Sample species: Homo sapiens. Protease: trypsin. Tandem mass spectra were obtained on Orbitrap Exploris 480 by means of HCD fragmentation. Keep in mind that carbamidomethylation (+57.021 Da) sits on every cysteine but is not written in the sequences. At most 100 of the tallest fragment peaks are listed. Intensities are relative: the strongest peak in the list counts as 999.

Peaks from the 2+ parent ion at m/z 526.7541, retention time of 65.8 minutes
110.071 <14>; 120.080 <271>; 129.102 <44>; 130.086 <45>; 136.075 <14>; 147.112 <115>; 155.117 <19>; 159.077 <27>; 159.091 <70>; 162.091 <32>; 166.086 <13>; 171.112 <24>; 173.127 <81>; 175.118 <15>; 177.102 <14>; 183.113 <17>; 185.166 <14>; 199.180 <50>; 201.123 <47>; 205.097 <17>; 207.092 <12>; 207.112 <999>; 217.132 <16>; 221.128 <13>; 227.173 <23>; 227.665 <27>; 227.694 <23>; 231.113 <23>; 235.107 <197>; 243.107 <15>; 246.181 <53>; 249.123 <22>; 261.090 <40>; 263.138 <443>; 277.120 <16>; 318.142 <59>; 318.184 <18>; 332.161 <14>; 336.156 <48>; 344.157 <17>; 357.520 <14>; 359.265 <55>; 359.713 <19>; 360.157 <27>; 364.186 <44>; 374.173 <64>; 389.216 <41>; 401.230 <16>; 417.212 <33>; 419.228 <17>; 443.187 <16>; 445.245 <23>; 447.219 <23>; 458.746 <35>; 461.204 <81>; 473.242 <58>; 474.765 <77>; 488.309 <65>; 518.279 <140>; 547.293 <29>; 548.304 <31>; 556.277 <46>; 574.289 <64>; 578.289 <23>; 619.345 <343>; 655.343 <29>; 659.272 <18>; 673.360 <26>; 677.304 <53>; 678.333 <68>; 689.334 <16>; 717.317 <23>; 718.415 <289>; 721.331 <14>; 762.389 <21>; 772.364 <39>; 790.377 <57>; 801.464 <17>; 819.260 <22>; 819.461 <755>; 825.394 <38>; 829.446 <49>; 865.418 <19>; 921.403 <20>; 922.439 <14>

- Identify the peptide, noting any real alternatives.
  LGFEGGQTPF (almost certain)

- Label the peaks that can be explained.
  120.080 → imm. F
166.086 → y1+
171.112 → b2+
263.138 → y2+
318.184 → b3+
364.186 → y3+
419.228 → a4+
447.219 → b4+
689.334 → b7+
717.317 → y7-H2O+
772.364 → b8-H2O+
790.377 → b8+
921.403 → y9-H2O+

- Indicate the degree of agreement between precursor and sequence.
  The expected m/z is 526.7560, making the error -3.6 ppm.